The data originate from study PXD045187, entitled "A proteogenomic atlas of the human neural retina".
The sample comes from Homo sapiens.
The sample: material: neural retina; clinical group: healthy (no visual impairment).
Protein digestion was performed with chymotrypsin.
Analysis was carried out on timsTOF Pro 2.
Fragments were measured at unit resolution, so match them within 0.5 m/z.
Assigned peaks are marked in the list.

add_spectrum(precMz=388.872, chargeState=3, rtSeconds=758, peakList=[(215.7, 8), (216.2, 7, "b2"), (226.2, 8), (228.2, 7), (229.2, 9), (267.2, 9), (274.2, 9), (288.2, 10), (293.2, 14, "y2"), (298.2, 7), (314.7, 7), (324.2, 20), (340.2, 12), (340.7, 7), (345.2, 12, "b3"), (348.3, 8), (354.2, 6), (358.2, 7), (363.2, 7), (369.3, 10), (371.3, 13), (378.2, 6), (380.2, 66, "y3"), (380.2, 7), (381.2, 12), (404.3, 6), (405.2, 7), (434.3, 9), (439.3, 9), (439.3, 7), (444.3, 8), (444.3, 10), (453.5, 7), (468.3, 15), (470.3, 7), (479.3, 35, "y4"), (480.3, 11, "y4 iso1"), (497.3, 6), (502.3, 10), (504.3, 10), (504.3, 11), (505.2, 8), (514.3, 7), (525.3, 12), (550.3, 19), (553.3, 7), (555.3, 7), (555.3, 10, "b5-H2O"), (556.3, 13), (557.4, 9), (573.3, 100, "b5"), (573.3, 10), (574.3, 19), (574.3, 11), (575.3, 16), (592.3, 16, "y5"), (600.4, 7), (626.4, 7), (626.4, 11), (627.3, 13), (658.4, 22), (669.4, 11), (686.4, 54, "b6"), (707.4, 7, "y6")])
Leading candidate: SKELDLVSHH
Conf.: 0.99
Explained intensity: 39%; Backbone bonds with an ion: 7 of 9; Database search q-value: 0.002; Precursor neutral mass: 1163.594 Da; Residues whose order the peaks leave open: S1-K2